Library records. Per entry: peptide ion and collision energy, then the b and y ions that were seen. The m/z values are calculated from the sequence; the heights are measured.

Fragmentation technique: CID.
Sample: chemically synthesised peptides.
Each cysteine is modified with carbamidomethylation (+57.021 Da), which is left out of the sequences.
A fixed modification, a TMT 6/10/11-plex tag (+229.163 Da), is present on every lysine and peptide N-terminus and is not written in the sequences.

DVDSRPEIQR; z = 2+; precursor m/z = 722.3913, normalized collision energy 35
* 345.20 <12> <b1>
* 416.26 <19> <y3>
* 443.25 <51> <y7 2+>
* 444.27 <5> <b2>
* 450.24 <2> <b6 2+>
* 500.76 <4> <y8 2+>
* 514.76 <1> <b7 2+>
* 545.30 <2> <y4>
* 550.30 <57> <y9 2+>
* 559.29 <100> <b3>
* 571.31 <2> <b8 2+>
* 635.34 <10> <b9 2+>
* 642.36 <20> <y5>
* 646.32 <3> <b4>
* 802.43 <9> <b5>
* 885.49 <90> <y7>
* 899.48 <2> <b6>
* 1000.52 <5> <y8>
* 1028.52 <14> <b7>
* 1099.59 <13> <y9>
* 1141.61 <3> <b8>
* 1269.66 <9> <b9>

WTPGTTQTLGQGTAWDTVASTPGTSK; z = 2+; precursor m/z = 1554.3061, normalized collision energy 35
* 463.31 <3> <y2>
* 517.30 <10> <b2>
* 564.36 <4> <y3>
* 614.35 <1> <b3>
* 621.38 <5> <y4>
* 671.37 <3> <b4>
* 718.43 <100> <y5>
* 772.42 <5> <b5>
* 775.41 <4> <y13 2+>
* 819.48 <20> <y6>
* 873.47 <6> <b6>
* 906.51 <32> <y7>
* 946.98 <1> <y17 2+>
* 977.55 <48> <y8>
* 1001.53 <16> <b7>
* 1003.52 <2> <y18 2+>
* 1076.61 <15> <y9>
* 1102.57 <13> <b8>
* 1118.08 <3> <y20 2+>
* 1168.60 <3> <y21 2+>
* 1177.66 <70> <y10>
* 1215.66 <25> <b9>
* 1219.12 <2> <y22 2+>
* 1272.68 <10> <b10>
* 1292.69 <27> <y11>
* 1296.16 <14> <y24 2+>
* 1346.69 <5> <y25 2+>
* 1400.74 <26> <b11>
* 1457.76 <17> <b12>
* 1478.77 <29> <y12>
* 1558.81 <5> <b13>
* 1629.84 <14> <b14>
* 1650.85 <3> <y14>
* 1707.88 <20> <y15>
* 1815.92 <11> <b15>
* 1835.93 <2> <y16>
* 1892.96 <22> <y17>
* 1930.95 <39> <b16>

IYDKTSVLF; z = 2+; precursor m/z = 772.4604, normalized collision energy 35
* 343.25 <7> <b1>
* 489.80 <4> <b4 2+>
* 506.32 <4> <b2>
* 540.33 <8> <b5 2+>
* 583.84 <47> <b6 2+>
* 621.34 <39> <b3>
* 633.38 <67> <b7 2+>
* 689.92 <100> <b8 2+>
* 923.58 <34> <y6>
* 1038.60 <5> <y7>
* 1166.68 <1> <b6>
* 1201.67 <14> <y8>
* 1265.75 <1> <b7>

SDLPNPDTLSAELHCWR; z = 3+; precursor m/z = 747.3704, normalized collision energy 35
* 317.20 <4> <b1>
* 329.65 <9> <y4 2+>
* 361.20 <16> <y2>
* 386.19 <9> <y5 2+>
* 432.23 <30> <b2>
* 450.71 <5> <y6 2+>
* 486.23 <11> <y7 2+>
* 521.23 <58> <y3>
* 529.75 <23> <y8 2+>
* 545.31 <53> <b3>
* 586.29 <39> <y9 2+>
* 636.81 <25> <y10 2+>
* 642.37 <16> <b4>
* 658.29 <95> <y4>
* 742.85 <4> <y12 2+>
* 756.41 <100> <b5>
* 771.37 <44> <y5>
* 799.87 <4> <y13 2+>
* 848.40 <25> <y14 2+>
* 853.46 <7> <b6>
* 860.44 <26> <b14 2+>
* 900.41 <51> <y6>
* 904.94 <28> <y15 2+>
* 940.46 <21> <b15 2+>
* 962.45 <5> <y16 2+>
* 968.49 <23> <b7>
* 971.45 <39> <y7>
* 1033.50 <51> <b16 2+>
* 1058.48 <58> <y8>
* 1069.54 <12> <b8>
* 1171.57 <12> <y9>
* 1182.62 <18> <b9>
* 1269.65 <2> <b10>
* 1272.62 <7> <y10>
* 1340.69 <18> <b11>
* 1469.73 <5> <b12>
* 1484.70 <2> <y12>
* 1582.82 <7> <b13>

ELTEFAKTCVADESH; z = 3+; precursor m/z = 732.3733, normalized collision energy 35
* 243.11 <5> <y2>
* 244.09 <1> <y4 2+>
* 359.21 <4> <b1>
* 372.15 <5> <y3>
* 459.68 <2> <y8 2+>
* 472.30 <3> <b2>
* 487.18 <7> <y4>
* 558.22 <8> <y5>
* 573.34 <4> <b3>
* 638.31 <5> <y9 2+>
* 639.38 <16> <b7 2+>
* 657.28 <7> <y6>
* 673.83 <27> <y10 2+>
* 689.90 <14> <b8 2+>
* 702.39 <13> <b4>
* 747.37 <4> <y11 2+>
* 769.92 <22> <b9 2+>
* 811.89 <3> <y12 2+>
* 817.31 <3> <y7>
* 819.45 <38> <b10 2+>
* 849.46 <10> <b5>
* 854.97 <24> <b11 2+>
* 862.41 <7> <y13 2+>
* 912.48 <100> <b12 2+>
* 918.36 <10> <y8>
* 918.95 <9> <y14 2+>
* 920.49 <6> <b6>
* 977.01 <53> <b13 2+>
* 1020.52 <71> <b14 2+>
* 1277.75 <1> <b7>

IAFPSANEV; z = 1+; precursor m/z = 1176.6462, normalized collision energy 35
* 343.25 <10> <b1>
* 414.29 <38> <b2>
* 561.36 <100> <b3>
* 616.29 <39> <y6>
* 658.41 <4> <b4>
* 745.44 <19> <b5>
* 763.36 <24> <y7>
* 816.48 <28> <b6>
* 834.40 <9> <y8>
* 930.52 <30> <b7>
* 1059.57 <71> <b8>

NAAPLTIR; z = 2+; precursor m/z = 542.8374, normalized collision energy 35
* 175.12 <28> <y1>
* 288.20 <3> <y2>
* 344.21 <29> <b1>
* 371.23 <1> <y7 2+>
* 389.25 <4> <y3>
* 415.25 <35> <b2>
* 486.29 <100> <b3>
* 502.33 <3> <y4>
* 583.34 <7> <b4>
* 599.39 <42> <y5>
* 670.42 <38> <y6>
* 696.42 <46> <b5>
* 741.46 <39> <y7>
* 797.47 <63> <b6>
* 910.56 <31> <b7>

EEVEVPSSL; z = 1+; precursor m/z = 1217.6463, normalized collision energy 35
* 359.21 <2> <b1>
* 488.26 <11> <b2>
* 587.32 <12> <b3>
* 716.37 <73> <b4>
* 815.43 <100> <b5>
* 912.49 <2> <b6>
* 999.52 <3> <b7>
* 1086.55 <5> <b8>